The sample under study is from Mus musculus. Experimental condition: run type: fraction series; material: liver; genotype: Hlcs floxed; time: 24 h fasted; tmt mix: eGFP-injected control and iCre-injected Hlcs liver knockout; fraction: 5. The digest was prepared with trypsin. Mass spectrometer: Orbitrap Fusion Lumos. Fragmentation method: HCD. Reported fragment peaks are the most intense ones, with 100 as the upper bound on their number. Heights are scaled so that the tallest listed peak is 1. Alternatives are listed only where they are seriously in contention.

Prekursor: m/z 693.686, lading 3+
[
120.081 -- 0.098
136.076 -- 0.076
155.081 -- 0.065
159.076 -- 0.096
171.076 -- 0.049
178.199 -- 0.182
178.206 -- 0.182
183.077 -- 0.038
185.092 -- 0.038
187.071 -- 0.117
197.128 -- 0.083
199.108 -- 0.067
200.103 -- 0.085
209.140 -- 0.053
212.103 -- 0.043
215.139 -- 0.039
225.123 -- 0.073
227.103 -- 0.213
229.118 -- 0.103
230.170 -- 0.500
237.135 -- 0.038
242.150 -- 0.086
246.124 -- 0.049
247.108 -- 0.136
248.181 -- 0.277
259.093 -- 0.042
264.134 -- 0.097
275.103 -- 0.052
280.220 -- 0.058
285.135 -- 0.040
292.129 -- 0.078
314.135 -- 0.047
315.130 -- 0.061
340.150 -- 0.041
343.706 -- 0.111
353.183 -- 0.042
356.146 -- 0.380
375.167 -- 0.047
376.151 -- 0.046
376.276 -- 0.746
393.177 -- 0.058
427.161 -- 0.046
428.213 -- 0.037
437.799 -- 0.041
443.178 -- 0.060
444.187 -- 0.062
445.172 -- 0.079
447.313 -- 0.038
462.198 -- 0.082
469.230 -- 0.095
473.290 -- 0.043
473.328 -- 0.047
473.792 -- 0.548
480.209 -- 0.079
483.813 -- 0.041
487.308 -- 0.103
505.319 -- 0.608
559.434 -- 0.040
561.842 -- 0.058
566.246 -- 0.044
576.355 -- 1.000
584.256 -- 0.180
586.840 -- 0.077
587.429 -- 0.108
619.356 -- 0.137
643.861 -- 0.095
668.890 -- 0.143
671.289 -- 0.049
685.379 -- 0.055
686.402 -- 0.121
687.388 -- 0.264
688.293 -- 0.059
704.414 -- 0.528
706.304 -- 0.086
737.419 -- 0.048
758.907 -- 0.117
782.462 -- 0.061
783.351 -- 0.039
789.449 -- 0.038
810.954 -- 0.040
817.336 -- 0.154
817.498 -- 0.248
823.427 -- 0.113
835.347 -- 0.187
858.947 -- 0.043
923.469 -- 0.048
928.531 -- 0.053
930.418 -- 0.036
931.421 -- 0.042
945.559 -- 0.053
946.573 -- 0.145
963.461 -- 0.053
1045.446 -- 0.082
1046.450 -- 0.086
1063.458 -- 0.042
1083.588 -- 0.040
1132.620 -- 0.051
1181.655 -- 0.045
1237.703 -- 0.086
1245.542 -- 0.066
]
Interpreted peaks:
y1: 376.28
y2: 505.32
y3: 576.36
y4: 704.41
y5: 817.50
y6: 945.56
b2: 292.13
b3: 393.18
b4: 480.21
b6: 706.30
b7: 835.35
b9: 1063.46
y2-18: 487.31
y4-18: 686.40
y4-18^2: 343.71
y6-17: 928.53
b2-17: 275.10
b3-18: 375.17
b3-17: 376.15
b4-18: 462.20
b6-18: 688.29
b7-18: 817.34
b8-18: 930.42
b9-18: 1045.45
a2: 264.13
internal DA-28: 159.08
internal SP: 185.09
internal DA: 187.07
internal PE-28: 199.11
internal AQ: 200.10
internal PE: 227.10
internal ID: 229.12
internal QL: 242.15
internal EE: 259.09
internal SPE: 314.14
internal DAQ: 315.13
internal PEE: 356.15
internal IDAQ: 428.21
internal SPEE: 443.18
internal PEEI: 469.23
internal PEEID: 584.26
imm(Y): 136.08
cleaved tag: 230.17
b8-18 M+1: 931.42
b9-18 M+1: 1046.45
Plausible peptides:
1) QYTSPEEIDAQLQAEK[TMT6plex]: high, 99%
Chemical formula: C87[13C]4H144N21[15N]O33
Calculated monoisotopic mass: 2078.0371 Da
Intensity explained: 61%
Bond coverage: 12 of 15
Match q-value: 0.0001
Measured neutral mass: 2078.036 Da
Stretches of unproven order: Q1-Y2, P5-E6, I8-D9